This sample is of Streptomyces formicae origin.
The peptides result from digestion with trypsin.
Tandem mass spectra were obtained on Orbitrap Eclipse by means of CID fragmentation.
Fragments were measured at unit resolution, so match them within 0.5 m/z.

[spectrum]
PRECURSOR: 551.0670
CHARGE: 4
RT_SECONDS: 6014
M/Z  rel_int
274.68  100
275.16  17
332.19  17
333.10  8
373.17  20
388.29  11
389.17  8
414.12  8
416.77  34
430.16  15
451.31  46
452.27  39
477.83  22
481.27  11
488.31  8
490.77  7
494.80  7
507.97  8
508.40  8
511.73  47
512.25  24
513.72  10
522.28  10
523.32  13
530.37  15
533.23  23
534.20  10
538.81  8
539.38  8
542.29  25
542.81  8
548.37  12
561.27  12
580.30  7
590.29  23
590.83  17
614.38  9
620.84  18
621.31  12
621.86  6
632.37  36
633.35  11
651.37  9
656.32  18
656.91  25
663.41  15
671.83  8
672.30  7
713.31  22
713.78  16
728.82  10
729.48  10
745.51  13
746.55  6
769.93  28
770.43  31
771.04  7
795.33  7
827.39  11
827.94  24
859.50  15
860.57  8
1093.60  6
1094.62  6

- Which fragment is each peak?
  451.31 [y1] | 548.37 [y2] | 274.68 [y2++] | 663.41 [y3] | 332.19 [y3++] | 481.27 [y6++] | 590.29 [y8++] | 671.83 [y9++] | 728.82 [y10++] | 533.23 [b2] | 632.37 [b3] | 745.51 [b4] | 859.50 [b5] | 511.73 [b6++] | 1093.60 [b7] | 620.84 [b8++] | 656.32 [b9++] | 713.31 [b10++] | 770.43 [b11++] | 827.94 [b12++] | 530.37 [y2-H2O] | 614.38 [b3-H2O] | 534.20 [b2 M+1] | 633.35 [b3 M+1] | 746.55 [b4 M+1] | 860.57 [b5 M+1]

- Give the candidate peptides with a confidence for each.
    (+304.21)-LDVINYAFANIDPK(+304.21) (prob. 0.99)

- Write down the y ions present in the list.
  y1, y2, y3, y6, y8, y9 and y10.

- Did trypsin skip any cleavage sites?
  None.